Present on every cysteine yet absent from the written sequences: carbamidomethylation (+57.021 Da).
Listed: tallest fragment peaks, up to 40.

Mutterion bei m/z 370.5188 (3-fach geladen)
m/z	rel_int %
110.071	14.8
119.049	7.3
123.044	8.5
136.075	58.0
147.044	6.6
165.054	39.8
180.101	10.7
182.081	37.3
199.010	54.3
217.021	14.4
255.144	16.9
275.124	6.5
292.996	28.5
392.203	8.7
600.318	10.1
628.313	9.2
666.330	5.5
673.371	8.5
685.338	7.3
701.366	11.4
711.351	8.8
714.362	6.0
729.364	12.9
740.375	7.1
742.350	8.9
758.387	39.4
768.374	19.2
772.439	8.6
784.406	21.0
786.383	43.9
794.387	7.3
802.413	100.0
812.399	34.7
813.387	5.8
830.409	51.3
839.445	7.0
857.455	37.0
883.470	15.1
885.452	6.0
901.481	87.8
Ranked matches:
1) LM(ox)QTEVHHV - low
2) SARTTETSSAV - very low
More than one sequence is compatible with the scan.
Measured neutral mass: 1108.535 Da
Peak identities, taking the likeliest candidate: 255.144 [y_2], 392.203 [y_3], 110.071 [imm. H]

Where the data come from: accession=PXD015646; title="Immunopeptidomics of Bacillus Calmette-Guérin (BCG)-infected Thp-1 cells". Keep in mind that nobody digested this sample with a protease before measuring it. Instrument used: Orbitrap Fusion Lumos.